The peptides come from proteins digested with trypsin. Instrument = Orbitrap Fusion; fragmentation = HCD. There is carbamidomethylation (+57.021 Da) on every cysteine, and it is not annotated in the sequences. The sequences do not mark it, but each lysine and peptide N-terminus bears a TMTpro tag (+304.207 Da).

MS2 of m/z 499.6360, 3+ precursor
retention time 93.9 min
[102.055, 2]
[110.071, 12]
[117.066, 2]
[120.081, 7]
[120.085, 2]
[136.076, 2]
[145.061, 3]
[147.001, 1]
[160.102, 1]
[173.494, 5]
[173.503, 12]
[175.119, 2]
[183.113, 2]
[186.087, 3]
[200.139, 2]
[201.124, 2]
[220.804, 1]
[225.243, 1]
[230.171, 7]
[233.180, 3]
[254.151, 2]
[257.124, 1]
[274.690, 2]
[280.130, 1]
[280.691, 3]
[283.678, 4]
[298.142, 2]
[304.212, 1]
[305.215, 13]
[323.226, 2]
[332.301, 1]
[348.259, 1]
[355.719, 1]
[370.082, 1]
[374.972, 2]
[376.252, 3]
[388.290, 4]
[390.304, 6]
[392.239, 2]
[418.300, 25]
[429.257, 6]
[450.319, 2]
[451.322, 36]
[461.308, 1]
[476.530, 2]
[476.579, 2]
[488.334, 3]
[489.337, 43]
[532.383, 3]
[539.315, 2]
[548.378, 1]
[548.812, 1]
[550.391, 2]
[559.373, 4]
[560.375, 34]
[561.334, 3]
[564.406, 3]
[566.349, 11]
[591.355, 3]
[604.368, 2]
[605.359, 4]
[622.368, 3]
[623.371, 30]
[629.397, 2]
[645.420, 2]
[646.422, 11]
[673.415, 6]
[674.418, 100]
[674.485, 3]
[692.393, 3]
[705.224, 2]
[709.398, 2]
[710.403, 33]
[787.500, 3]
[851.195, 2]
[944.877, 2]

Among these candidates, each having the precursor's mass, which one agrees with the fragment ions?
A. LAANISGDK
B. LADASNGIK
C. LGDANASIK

Candidate A, LAANISGDK. Series b and y, matched ions: 10 for A, 5 for B and 3 for C.

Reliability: 0.99
Assignments:
- 451.322: y1
- 566.349: y2
- 283.678: y2 2+
- 623.371: y3
- 710.403: y4
- 418.300: b1
- 489.337: b2
- 560.375: b3
- 674.418: b4
- 787.500: b5
- 605.359: y3-H2O
- 692.393: y4-H2O
- 390.304: a1
- 532.383: a3
- 646.422: a4
- 117.066: int(SG-CO)
- 145.061: int(SG)
- 183.113: int(IS-H2O)
- 186.087: int(AN)
- 201.124: int(IS)
- 257.124: int(AAN)
- 305.215: tag ion